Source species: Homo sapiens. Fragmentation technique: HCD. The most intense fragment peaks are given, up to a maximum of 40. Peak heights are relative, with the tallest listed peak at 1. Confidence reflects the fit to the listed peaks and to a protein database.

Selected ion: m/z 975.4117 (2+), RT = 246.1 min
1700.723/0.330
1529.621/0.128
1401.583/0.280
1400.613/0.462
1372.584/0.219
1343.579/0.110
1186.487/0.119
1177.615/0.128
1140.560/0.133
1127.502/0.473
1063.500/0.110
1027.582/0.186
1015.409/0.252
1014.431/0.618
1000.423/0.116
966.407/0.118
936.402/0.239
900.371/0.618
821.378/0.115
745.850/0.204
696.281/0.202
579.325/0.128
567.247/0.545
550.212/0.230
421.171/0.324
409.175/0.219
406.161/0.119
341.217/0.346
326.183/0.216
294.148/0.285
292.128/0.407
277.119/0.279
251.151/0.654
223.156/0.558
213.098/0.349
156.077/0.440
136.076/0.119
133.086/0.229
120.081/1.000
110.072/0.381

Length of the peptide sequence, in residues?
Number of residues: 18.

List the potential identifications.
SGFEEGSELNGFEGTDM(ox)K
Confidence: confident
Competing matches: n/a

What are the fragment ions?
ion	m/z
imm(F)	120.081
y2-NH3	277.119
b3	292.128
y2	294.148
internal-FEE	406.161
y3	409.175
b4	421.171
b5	550.212
y5	567.247
y6	696.281
y8	900.371
b9	936.402
parent-H2O 2+	966.407
y9	1014.431
y10-CH4SO	1063.500
y10	1127.502
y12	1343.579
y13	1400.613
y14	1529.621

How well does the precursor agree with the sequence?
From the calculated m/z, 975.4071, an error of +4.7 ppm follows.

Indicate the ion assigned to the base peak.
m/z 120.081 = imm(F); the immonium ion of phenylalanine.

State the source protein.
GSK3B-interacting protein (GSKIP, Q9P0R6), residues 14 to 31.